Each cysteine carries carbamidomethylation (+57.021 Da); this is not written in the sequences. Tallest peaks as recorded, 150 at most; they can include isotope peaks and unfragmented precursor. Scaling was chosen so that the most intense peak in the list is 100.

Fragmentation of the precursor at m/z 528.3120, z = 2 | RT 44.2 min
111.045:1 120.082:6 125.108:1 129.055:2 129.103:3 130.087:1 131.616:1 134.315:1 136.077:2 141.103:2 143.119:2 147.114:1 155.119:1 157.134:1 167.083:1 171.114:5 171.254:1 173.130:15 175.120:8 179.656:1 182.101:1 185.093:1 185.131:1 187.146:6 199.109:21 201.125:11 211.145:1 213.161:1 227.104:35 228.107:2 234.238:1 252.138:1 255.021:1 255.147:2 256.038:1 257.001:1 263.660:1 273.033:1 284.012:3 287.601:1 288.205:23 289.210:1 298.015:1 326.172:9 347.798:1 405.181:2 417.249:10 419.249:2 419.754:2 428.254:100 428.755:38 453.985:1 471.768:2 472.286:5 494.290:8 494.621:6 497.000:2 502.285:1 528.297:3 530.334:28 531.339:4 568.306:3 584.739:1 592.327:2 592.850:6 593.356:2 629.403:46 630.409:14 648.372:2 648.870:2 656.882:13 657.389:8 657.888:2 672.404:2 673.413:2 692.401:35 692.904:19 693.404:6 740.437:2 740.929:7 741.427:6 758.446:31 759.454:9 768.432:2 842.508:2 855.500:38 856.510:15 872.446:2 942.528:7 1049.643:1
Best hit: LSPEVLELR, probability 0.99
Modified residues: none
Monoisotopic mass: 1054.6023 Da
Precursor mass error: +6.8 ppm
Protein match: BolA-like protein 1 (BOLA1, Q9Y3E2)
Neutral mass: 1054.609 Da
Stretches of unproven order: none
Fragment annotation: 428.254 (y7^2), 629.403 (y5), 855.500 (y7), 428.755 (y7^2 isotope), 227.104 (int. PE), 758.446 (y6), 530.334 (y4), 288.205 (y2), 199.109 (int. PE-CO), 856.510 (y7 isotope), 173.130 (a2), 630.409 (y5 isotope), 201.125 (b2), 417.249 (y3), 759.454 (y6 isotope), 326.172 (int. PEV), 175.120 (y1), 942.528 (y8), 531.339 (y4 isotope), 568.306 (int. PEVLE), 471.768 (y8^2), 228.107 (int. PE isotope), 419.249 (y7-H2O^2), 740.437 (y6-H2O), 419.754 (y7-H2O^2 isotope), 213.161 (int. VL), 289.210 (y2 isotope), 185.093 (int. SP), 167.083 (int. SP-H2O)

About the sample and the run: This sample is of Homo sapiens origin. MS/MS fragmentation: HCD.